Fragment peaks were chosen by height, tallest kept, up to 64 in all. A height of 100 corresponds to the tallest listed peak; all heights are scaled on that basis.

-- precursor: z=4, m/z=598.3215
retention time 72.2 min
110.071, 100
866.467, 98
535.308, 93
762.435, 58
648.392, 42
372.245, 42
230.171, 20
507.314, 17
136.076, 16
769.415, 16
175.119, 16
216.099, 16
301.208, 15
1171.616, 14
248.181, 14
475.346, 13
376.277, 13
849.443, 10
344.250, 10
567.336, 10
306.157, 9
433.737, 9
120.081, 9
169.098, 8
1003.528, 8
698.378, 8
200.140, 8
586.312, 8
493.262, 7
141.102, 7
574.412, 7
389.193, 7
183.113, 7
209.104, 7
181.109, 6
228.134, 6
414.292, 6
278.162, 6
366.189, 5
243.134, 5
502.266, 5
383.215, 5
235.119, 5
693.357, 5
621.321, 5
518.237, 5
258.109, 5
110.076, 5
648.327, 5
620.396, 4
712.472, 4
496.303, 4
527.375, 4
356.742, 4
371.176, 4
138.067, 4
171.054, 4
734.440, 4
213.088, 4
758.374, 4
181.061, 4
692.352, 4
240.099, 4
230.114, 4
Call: (tmt)-AAYLNLSQEPAHPAMALHAR, firm, 99%
Monoisotopic mass: 2389.2528 Da
Precursor mass error: +1.7 ppm
Matched intensity: 84%
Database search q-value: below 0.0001
From protein: Chromodomain-helicase-DNA-binding protein 3 (CHD3, Q12873)
Stretches of unproven order: S7-E9, P10-A11, H18-A19
Explained peaks:
110.071, 100 imm(H)
866.467, 98 y8
535.308, 93 b3
762.435, 58 b5
648.392, 42 b4
372.245, 42 b2
230.171, 20 intact tag
507.314, 17 a3
136.076, 16 imm(Y)
769.415, 16 y7
175.119, 16 y1
216.099, 16 SQ internal
301.208, 15 b1
1171.616, 14 y11
248.181, 14 none
475.346, 13 none
376.277, 13 none
849.443, 10 y8-NH3
344.250, 10 a2
567.336, 10 y5
306.157, 9 PAH internal
433.737, 9 y8++
120.081, 9 none
169.098, 8 PA internal
1003.528, 8 y9
698.378, 8 y6
200.140, 8 LN-CO internal
586.312, 8 y11++
493.262, 7 none
141.102, 7 PA-CO internal
574.412, 7 none
389.193, 7 none
183.113, 7 none
209.104, 7 AH internal
181.109, 6 AH-CO internal
228.134, 6 LN internal
414.292, 6 none
278.162, 6 none
366.189, 5 y3-NH3
243.134, 5 none
502.266, 5 y9++
383.215, 5 y3
235.119, 5 HP internal
693.357, 5 none
621.321, 5 PAMALH internal
518.237, 5 none
258.109, 5 QE internal
110.076, 5 none
648.327, 5 none
620.396, 4 a4
712.472, 4 none
496.303, 4 y4
527.375, 4 none
356.742, 4 none
371.176, 4 PAMA internal
138.067, 4 none
171.054, 4 none
734.440, 4 a5
213.088, 4 none
758.374, 4 y14++
181.061, 4 none
692.352, 4 none
240.099, 4 QE-H2O internal
230.114, 4 QE-CO internal

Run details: The material is from Homo sapiens. Conditions of this sample: strain: HUDEP2; material: cells; mixed conditions: wild type and HBB knockout. Proteins were subjected to digestion with trypsin. Run on LTQ Orbitrap, fragmented with HCD.